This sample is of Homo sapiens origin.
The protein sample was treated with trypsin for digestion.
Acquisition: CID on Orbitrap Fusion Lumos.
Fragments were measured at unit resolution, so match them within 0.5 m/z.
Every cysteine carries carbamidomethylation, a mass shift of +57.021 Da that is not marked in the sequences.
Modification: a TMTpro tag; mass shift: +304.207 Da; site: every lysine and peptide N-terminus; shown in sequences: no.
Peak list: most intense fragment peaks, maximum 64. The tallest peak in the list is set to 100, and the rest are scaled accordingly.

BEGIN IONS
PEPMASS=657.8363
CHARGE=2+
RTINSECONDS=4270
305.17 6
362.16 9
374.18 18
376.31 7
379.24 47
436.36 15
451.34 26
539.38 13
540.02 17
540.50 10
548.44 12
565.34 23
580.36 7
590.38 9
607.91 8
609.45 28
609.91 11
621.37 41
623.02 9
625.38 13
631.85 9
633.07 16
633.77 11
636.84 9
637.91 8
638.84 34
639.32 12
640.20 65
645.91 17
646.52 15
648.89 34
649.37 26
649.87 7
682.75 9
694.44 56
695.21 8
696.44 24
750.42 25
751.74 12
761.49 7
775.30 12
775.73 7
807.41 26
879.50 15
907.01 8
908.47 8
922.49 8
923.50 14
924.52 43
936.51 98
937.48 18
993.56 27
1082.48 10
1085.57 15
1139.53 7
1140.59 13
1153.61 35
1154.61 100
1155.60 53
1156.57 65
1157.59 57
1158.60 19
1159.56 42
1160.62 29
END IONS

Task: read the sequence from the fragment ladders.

The precursor appears at m/z 657.8363 with charge 2+; its neutral mass is 1313.658 Da.

y series | from C-terminus | start H2O + H+ (19.018):
y? 379.24: +360.22 = unidentified residues
y? 621.37: +242.13 = tentatively E + L/I, or N + Q, order unknown
y? 750.42: +129.05 = E
y? 879.50: +129.08 = E
What remains between the final y ion and the whole peptide (MH+)? 435.17 = M with the terminal +304.21

Stepping through the b ions from the N-terminus, beginning from a proton (1.007):
b1 436.36: +435.35 = M with the terminal +304.21
b2 565.34: +128.98 = E
b3 694.44: +129.10 = E
b4 807.41: +112.97 = L/I
b5 936.51: +129.10 = E
b6 993.56: +57.05 = G
b7 1140.59: +147.03 = F
The gap from the last b ion to the whole peptide (MH+, less water) is 156.06, which corresponds to R

The peptide that matches is MEEIEGFR, with a calculated mass of 1313.661 Da. The ladders do not distinguish L from I.

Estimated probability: 99%
Ions assigned: 936.51 [b5], 694.44 [b3], 379.24 [y3], 621.37 [y5], 648.89 [precursor-18^2], 993.56 [b6], 807.41 [b4], 750.42 [y6], 565.34 [b2], 937.48 [b5 iso1], 879.50 [y7], 436.36 [b1], 1140.59 [b7], 908.47 [a5], 305.17 [y2-17]